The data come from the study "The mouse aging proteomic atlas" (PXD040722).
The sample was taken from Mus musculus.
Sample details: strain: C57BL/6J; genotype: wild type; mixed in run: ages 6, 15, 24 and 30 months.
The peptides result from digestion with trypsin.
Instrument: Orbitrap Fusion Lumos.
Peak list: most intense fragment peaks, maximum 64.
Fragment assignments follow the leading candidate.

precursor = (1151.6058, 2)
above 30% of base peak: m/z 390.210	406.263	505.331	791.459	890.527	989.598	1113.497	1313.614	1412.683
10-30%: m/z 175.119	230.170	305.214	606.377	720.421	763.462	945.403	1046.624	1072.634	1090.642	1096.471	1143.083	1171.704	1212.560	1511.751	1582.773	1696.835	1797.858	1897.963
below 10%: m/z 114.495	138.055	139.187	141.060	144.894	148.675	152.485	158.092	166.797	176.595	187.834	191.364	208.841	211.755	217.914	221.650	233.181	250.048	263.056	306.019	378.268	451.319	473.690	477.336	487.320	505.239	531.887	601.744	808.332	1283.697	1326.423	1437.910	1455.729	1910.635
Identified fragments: 158.09 is y1-17; 175.12 is y1; 305.21 is tag ion; 378.27 is a1; 390.21 is y3; 406.26 is b1; 477.34 is a2; 487.32 is b2-18; 505.24 is y4; 505.33 is b2; 606.38 is b3; 720.42 is b4; 763.46 is a5; 791.46 is b5; 890.53 is b6; 989.60 is b7; 1072.63 is b8-18; 1090.64 is b8; 1096.47 is y9-17; 1113.50 is y9; 1143.08 is parent-17^2; 1171.70 is b9-18; 1212.56 is y10; 1313.61 is y11; 1412.68 is y12; 1511.75 is y13; 1696.84 is y15
Peptide call: (tmtpro)-TVTNAVVTVP(ox)AYFNDSQR
Probability correct: 45%
Precursor neutral mass: 2301.197 Da